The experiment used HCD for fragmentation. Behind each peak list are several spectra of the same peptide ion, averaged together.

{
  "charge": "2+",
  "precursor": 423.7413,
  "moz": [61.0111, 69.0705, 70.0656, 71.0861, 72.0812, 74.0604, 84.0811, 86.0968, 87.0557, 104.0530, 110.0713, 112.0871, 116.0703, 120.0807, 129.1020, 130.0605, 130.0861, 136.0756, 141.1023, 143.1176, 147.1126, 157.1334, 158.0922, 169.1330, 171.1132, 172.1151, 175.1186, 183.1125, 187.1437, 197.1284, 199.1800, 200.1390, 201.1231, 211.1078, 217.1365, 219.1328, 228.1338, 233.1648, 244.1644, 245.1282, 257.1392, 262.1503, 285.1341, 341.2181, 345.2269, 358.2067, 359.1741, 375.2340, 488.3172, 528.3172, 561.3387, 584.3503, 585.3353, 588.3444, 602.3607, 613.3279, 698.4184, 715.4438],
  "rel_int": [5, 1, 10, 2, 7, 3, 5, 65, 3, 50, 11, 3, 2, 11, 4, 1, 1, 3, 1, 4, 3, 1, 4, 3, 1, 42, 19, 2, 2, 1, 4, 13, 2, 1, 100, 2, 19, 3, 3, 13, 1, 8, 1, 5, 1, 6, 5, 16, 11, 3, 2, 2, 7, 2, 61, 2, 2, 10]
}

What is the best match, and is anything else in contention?
MINLLDK - very high

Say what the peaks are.
147.1126 -> y1 | 262.1503 -> y2 | 375.2340 -> y3 | 488.3172 -> y4 | 602.3607 -> y5 | 715.4438 -> y6 | 245.1282 -> b2 | 359.1741 -> b3 | 585.3353 -> b5 | 129.1020 -> y1-H2O | 130.0861 -> y1-NH3 | 358.2067 -> y3-NH3 | 584.3503 -> y5-H2O | 698.4184 -> y6-NH3 | 217.1365 -> a2 | 200.1390 -> IN-CO internal | 228.1338 -> IN internal | 341.2181 -> INL internal | 84.0811 -> immonium K-NH3 | 86.0968 -> immonium L/I | 87.0557 -> immonium N | 104.0530 -> immonium M

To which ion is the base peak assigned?
That's a2 at m/z 217.1365, in other words the first 2 residues (MI), charge 1+, minus CO.